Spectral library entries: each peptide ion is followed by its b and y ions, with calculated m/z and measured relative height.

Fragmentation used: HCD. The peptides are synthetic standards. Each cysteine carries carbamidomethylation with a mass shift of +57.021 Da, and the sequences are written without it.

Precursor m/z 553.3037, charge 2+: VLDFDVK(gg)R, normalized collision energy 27
175.1190 (rel. int. 4) [y1] 213.1598 (rel. int. 22) [b2] 328.1867 (rel. int. 14) [b3] 389.7140 (rel. int. 3) [y5(2+)] 417.2568 (rel. int. 5) [y2] 447.2274 (rel. int. 6) [y6(2+)] 475.2551 (rel. int. 2) [b4] 503.7694 (rel. int. 10) [y7(2+)]
516.3253 (rel. int. 9) [y3] 590.2820 (rel. int. 2) [b5] 631.3522 (rel. int. 17) [y4] 778.4206 (rel. int. 25) [y5] 893.4476 (rel. int. 100) [y6] 1006.5316 (rel. int. 12) [y7]

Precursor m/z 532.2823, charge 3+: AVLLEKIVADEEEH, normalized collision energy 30
156.0768 (rel. int. 38) [y1] 171.1128 (rel. int. 64) [b2] 284.1969 (rel. int. 21) [b3] 285.1194 (rel. int. 9) [y2] 414.1619 (rel. int. 10) [y3] 535.2617 (rel. int. 18) [y9(2+)] 543.2045 (rel. int. 12) [y4] 599.7830 (rel. int. 26) [y10(2+)]
654.4185 (rel. int. 6) [b6] 656.3250 (rel. int. 46) [y11(2+)] 658.2314 (rel. int. 25) [y5] 712.8670 (rel. int. 100) [y12(2+)] 729.2686 (rel. int. 49) [y6] 767.5026 (rel. int. 18) [b7] 828.3370 (rel. int. 49) [y7] 941.4211 (rel. int. 34) [y8]
1069.5160 (rel. int. 9) [y9] 1198.5586 (rel. int. 5) [y10]

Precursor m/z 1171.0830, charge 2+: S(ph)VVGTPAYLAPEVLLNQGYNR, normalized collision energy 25
366.1425 (rel. int. 7) [b3] 509.2467 (rel. int. 7) [y4] 524.2116 (rel. int. 8) [b5] 637.3052 (rel. int. 7) [y5] 692.3015 (rel. int. 3) [b7] 751.3482 (rel. int. 17) [y6] 825.4359 (rel. int. 3) [y14(2+)] 855.3648 (rel. int. 2) [b8]
864.4323 (rel. int. 14) [y7] 909.4809 (rel. int. 74) [y16(2+)] 960.0047 (rel. int. 10) [y17(2+)] 968.4489 (rel. int. 4) [b9] 977.5163 (rel. int. 15) [y8] 988.5154 (rel. int. 16) [y18(2+)] 1038.0497 (rel. int. 13) [y19(2+)] 1039.4860 (rel. int. 8) [b10]
1076.5847 (rel. int. 7) [y9] 1302.6801 (rel. int. 100) [y11] 1373.7172 (rel. int. 46) [y12] 1477.7338 (rel. int. 2) [b14] 1486.8013 (rel. int. 18) [y13] 1649.8646 (rel. int. 6) [y14] 1817.9545 (rel. int. 13) [y16]

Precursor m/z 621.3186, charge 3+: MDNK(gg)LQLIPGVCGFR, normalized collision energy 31
175.1190 (rel. int. 3) [y1] 247.0747 (rel. int. 1) [b2] 361.1176 (rel. int. 1) [b3] 379.2088 (rel. int. 1) [y3] 396.6947 (rel. int. 34) [y7(2+)] 422.7027 (rel. int. 4) [b6(2+)] 453.2367 (rel. int. 1) [y8(2+)] 479.2448 (rel. int. 5) [b7(2+)]
539.2395 (rel. int. 4) [y4] 603.2555 (rel. int. 2) [b4] 630.3501 (rel. int. 1) [y11(2+)] 638.3079 (rel. int. 2) [y5] 695.3293 (rel. int. 8) [y6] 716.3396 (rel. int. 5) [b5] 792.3821 (rel. int. 100) [y7] 844.3982 (rel. int. 10) [b6]
905.4662 (rel. int. 2) [y8] 957.4822 (rel. int. 20) [b7] 1018.5502 (rel. int. 1) [y9] 1070.5663 (rel. int. 4) [b8]

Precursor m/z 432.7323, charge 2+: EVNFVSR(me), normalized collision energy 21
189.1346 (rel. int. 8) [y1] 229.1183 (rel. int. 24) [b2] 261.6554 (rel. int. 3) [y4(2+)] 276.1666 (rel. int. 95) [y2] 318.6768 (rel. int. 24) [y5(2+)] 343.1612 (rel. int. 7) [b3] 368.2110 (rel. int. 4) [y6(2+)] 375.2350 (rel. int. 94) [y3]
490.2296 (rel. int. 3) [b4] 522.3035 (rel. int. 44) [y4] 636.3464 (rel. int. 100) [y5]

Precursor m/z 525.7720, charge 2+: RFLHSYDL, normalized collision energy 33
132.1019 (rel. int. 8) [y1] 247.1288 (rel. int. 21) [y2] 277.6635 (rel. int. 74) [b4(2+)] 304.1768 (rel. int. 5) [b2] 321.1795 (rel. int. 82) [b5(2+)] 402.7112 (rel. int. 11) [b6(2+)] 410.1922 (rel. int. 4) [y3] 417.2609 (rel. int. 43) [b3]
460.2247 (rel. int. 100) [b7(2+)] 554.3198 (rel. int. 55) [b4] 634.2831 (rel. int. 5) [y5] 641.3518 (rel. int. 35) [b5] 804.4152 (rel. int. 8) [b6] 919.4421 (rel. int. 13) [b7]

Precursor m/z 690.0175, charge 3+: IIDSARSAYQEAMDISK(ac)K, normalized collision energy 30
147.1128 (rel. int. 6) [y1] 227.1754 (rel. int. 21) [b2] 317.2183 (rel. int. 10) [y2] 342.2024 (rel. int. 5) [b3] 382.2046 (rel. int. 1) [y6(2+)] 404.2504 (rel. int. 20) [y3] 517.3344 (rel. int. 17) [y4] 553.2855 (rel. int. 3) [b10(2+)]
617.8068 (rel. int. 7) [b11(2+)] 632.3614 (rel. int. 20) [y5] 653.3253 (rel. int. 2) [b12(2+)] 743.4046 (rel. int. 1) [b7] 763.4019 (rel. int. 21) [y6] 784.8905 (rel. int. 1) [y13(2+)] 814.4418 (rel. int. 9) [b8] 820.4091 (rel. int. 5) [y14(2+)]
834.4390 (rel. int. 21) [y7] 863.9250 (rel. int. 17) [y15(2+)] 921.4385 (rel. int. 100) [y16(2+)] 963.4816 (rel. int. 13) [y8] 977.5051 (rel. int. 16) [b9] 977.9806 (rel. int. 22) [y17(2+)] 1105.5636 (rel. int. 6) [b10] 1234.6062 (rel. int. 5) [b11]
1254.6035 (rel. int. 1) [y10] 1305.6433 (rel. int. 3) [b12]

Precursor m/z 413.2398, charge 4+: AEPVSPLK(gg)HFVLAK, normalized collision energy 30
147.1128 (rel. int. 46) [y1] 201.0870 (rel. int. 77) [b2] 218.1499 (rel. int. 45) [y2] 289.1891 (rel. int. 2) [y5(2+)] 298.1397 (rel. int. 3) [b3] 331.2340 (rel. int. 34) [y3] 357.7185 (rel. int. 9) [y6(2+)] 389.5730 (rel. int. 10) [y9(3+)]
397.2082 (rel. int. 3) [b4] 418.5837 (rel. int. 3) [y10(3+)] 430.3024 (rel. int. 20) [y4] 451.6065 (rel. int. 1) [y11(3+)] 468.7611 (rel. int. 1) [b8(2+)] 478.7874 (rel. int. 10) [y7(2+)] 483.9574 (rel. int. 39) [y12(3+)] 535.3295 (rel. int. 12) [y8(2+)]
577.3708 (rel. int. 23) [y5] 583.8558 (rel. int. 80) [y9(2+)] 627.3719 (rel. int. 100) [y10(2+)] 676.9061 (rel. int. 19) [y11(2+)] 714.4297 (rel. int. 29) [y6] 956.5676 (rel. int. 12) [y7] 1069.6517 (rel. int. 4) [y8] 1166.7045 (rel. int. 4) [y9]

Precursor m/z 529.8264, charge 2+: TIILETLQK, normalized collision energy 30
147.1128 (rel. int. 9) [y1] 215.1390 (rel. int. 49) [b2] 275.1714 (rel. int. 8) [y2] 328.2231 (rel. int. 10) [b3] 388.2554 (rel. int. 5) [y3] 422.7606 (rel. int. 4) [y7(2+)] 489.3031 (rel. int. 13) [y4] 570.3497 (rel. int. 3) [b5]
618.3457 (rel. int. 26) [y5] 731.4298 (rel. int. 47) [y6] 844.5139 (rel. int. 100) [y7]

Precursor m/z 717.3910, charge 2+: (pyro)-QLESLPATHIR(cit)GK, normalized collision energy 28
147.1128 (rel. int. 4) [y1] 204.1343 (rel. int. 23) [y2] 225.1234 (rel. int. 18) [b2] 354.1660 (rel. int. 23) [b3] 361.2194 (rel. int. 7) [y3] 440.7536 (rel. int. 25) [y8(2+)] 441.1980 (rel. int. 45) [b4] 474.3035 (rel. int. 2) [y4]
497.2956 (rel. int. 6) [y9(2+)] 554.2820 (rel. int. 3) [b5] 611.3624 (rel. int. 6) [y5] 712.4100 (rel. int. 3) [y6] 880.4999 (rel. int. 100) [y8] 993.5840 (rel. int. 3) [y9] 1073.5626 (rel. int. 3) [b10]

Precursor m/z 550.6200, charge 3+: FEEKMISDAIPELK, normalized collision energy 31
147.1128 (rel. int. 20) [y1] 243.6497 (rel. int. 10) [y4(2+)] 260.1969 (rel. int. 26) [y2] 277.1183 (rel. int. 13) [b2] 389.2395 (rel. int. 4) [y3] 406.1609 (rel. int. 2) [b3] 486.2922 (rel. int. 100) [y4] 490.7233 (rel. int. 7) [b8(2+)]
526.2419 (rel. int. 5) [b9(2+)] 534.2559 (rel. int. 4) [b4] 599.3763 (rel. int. 11) [y5] 622.8496 (rel. int. 4) [y11(2+)] 631.3103 (rel. int. 3) [b11(2+)] 665.2963 (rel. int. 10) [b5] 670.4134 (rel. int. 11) [y6] 687.3708 (rel. int. 7) [y12(2+)]
751.8922 (rel. int. 5) [y13(2+)] 752.3736 (rel. int. 5) [b13(2+)] 778.3804 (rel. int. 4) [b6] 785.4404 (rel. int. 9) [y7] 872.4724 (rel. int. 18) [y8] 980.4393 (rel. int. 7) [b8] 985.5565 (rel. int. 4) [y9] 1051.4764 (rel. int. 16) [b9]
1116.5969 (rel. int. 4) [y10]

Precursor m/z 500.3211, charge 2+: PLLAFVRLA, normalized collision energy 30
211.1441 (rel. int. 62) [b2] 324.2282 (rel. int. 17) [b3] 359.2401 (rel. int. 3) [y3] 395.2653 (rel. int. 7) [b4] 399.2552 (rel. int. 3) [b7(2+)] 455.7973 (rel. int. 1) [b8(2+)] 458.3085 (rel. int. 9) [y4] 542.3337 (rel. int. 1) [b5]
605.3770 (rel. int. 28) [y5] 676.4141 (rel. int. 59) [y6] 789.4981 (rel. int. 100) [y7] 902.5822 (rel. int. 26) [y8]